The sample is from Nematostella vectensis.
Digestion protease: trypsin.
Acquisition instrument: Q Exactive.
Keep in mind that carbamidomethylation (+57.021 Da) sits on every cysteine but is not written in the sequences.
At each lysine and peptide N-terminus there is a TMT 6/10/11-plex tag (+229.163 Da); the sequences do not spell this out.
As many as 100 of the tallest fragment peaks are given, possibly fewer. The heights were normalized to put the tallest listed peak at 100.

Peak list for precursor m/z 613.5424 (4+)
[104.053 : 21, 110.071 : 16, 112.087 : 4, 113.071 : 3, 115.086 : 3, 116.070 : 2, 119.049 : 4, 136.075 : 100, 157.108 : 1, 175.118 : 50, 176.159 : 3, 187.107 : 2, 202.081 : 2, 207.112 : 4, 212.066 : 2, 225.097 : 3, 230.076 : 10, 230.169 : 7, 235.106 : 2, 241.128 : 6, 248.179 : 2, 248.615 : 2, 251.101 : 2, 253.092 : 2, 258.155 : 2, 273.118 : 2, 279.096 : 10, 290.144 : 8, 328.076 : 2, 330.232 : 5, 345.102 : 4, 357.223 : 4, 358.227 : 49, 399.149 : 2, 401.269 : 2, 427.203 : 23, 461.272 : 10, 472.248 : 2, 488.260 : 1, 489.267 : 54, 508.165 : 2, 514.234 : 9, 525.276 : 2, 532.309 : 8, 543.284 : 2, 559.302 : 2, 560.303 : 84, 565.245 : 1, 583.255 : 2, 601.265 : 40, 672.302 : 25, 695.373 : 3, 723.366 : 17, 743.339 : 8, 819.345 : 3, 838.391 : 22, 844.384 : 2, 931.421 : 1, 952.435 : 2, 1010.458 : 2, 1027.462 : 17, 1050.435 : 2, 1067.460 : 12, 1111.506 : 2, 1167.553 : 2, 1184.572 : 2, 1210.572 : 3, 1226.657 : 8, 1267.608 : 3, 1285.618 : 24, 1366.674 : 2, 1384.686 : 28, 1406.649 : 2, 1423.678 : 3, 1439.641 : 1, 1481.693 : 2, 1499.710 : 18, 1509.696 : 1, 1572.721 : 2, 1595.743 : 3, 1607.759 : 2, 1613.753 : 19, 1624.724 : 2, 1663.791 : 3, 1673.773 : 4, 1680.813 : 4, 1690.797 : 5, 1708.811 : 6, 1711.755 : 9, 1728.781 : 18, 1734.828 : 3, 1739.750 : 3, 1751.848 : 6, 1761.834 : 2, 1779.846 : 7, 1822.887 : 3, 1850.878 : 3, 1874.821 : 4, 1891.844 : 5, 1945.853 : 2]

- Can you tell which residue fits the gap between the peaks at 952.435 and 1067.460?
  The residue mass of aspartate (D) is 115.027, which matches the gap of 115.025.

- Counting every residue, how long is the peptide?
  Peptide length = 20 residues.

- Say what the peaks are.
  M immonium at 104.053, H immonium at 110.071, R-NH3 immonium at 112.087, Y immonium at 136.075, y1-H2O+ at 157.108, y1+ at 175.118, DN-CO internal at 202.081, AY-CO internal at 207.112, SH internal at 225.097, DN internal at 230.076, cleaved tag at 230.169, AY internal at 235.106, y4-H2O++ at 248.615, YD-CO internal at 251.101, HD internal at 253.092, TR internal at 258.155, y2-NH3+ at 273.118, YD internal at 279.096, y2+ at 290.144, a1+ at 330.232, DND internal at 345.102, VTR internal at 357.223, b1+ at 358.227, y3+ at 427.203, a2+ at 461.272, DVTR internal at 472.248, b2+ at 489.267, YDND internal at 508.165, y4+ at 514.234, a3+ at 532.309, b3+ at 560.303, y5-H2O+ at 583.255, y5+ at 601.265, y6+ at 672.302, a4+ at 695.373, b4+ at 723.366, y7+ at 743.339, b5+ at 838.391, y8+ at 844.384, y9+ at 931.421, b6+ at 952.435, y10-H2O+ at 1010.458, b7-NH3+ at 1050.435, b7+ at 1067.460, y11-NH3+ at 1167.553, y11+ at 1184.572, y12-H2O+ at 1267.608, y12+ at 1285.618, y13-H2O+ at 1366.674, y13+ at 1384.686, b10-NH3+ at 1406.649, b10+ at 1423.678, y14-H2O+ at 1481.693, y14+ at 1499.710, y15-H2O+ at 1595.743, b12+ at 1607.759, y15+ at 1613.753, a13+ at 1680.813, b13-H2O+ at 1690.797, b13+ at 1708.811, y16-NH3+ at 1711.755, y16+ at 1728.781, a14+ at 1751.848, b14-H2O+ at 1761.834, b14+ at 1779.846, a15+ at 1822.887, b15+ at 1850.878, y17-NH3+ at 1874.821, y17+ at 1891.844, y18-NH3+ at 1945.853

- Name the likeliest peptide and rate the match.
  QMAYDNDVTRPSTAASSHDR [0.99]

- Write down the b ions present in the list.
  b1, b2, b3, b4, b5, b6, b7, b10, b12, b13, b14 and b15.